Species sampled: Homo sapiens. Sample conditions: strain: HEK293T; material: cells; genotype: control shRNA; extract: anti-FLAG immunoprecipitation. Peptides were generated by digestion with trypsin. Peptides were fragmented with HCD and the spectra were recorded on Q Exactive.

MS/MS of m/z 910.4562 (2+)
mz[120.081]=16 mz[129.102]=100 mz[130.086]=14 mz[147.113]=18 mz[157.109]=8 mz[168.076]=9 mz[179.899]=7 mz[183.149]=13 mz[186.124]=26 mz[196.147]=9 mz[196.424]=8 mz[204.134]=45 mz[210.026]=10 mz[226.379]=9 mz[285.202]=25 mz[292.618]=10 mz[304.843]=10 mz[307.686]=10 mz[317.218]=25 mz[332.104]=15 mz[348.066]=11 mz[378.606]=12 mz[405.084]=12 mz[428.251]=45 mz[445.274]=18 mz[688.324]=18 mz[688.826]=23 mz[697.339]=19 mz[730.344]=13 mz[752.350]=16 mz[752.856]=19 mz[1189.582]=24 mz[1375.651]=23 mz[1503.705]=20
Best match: RKPLFC[+57.0215]GNSEADQLGK, probable, 90%
Formula: C77H126N24O25S | Calculated mass: 1818.9047 Da | Matched intensity: 74%
Fragment assignments:
129.102	y1-H2O+
428.251	y4-NH3+
204.134	y2+
186.124	y2-H2O+
285.202	b2+
317.218	y3+
1189.582	b10+
1375.651	b12+
688.826	b12++ isotope
1503.705	b13+
752.856	b13++ isotope
147.113	y1+
688.324	b12++
445.274	y4+
752.350	b13++
120.081	Imm-F
332.104	internal C[+57.0215]GN
130.086	y1-NH3+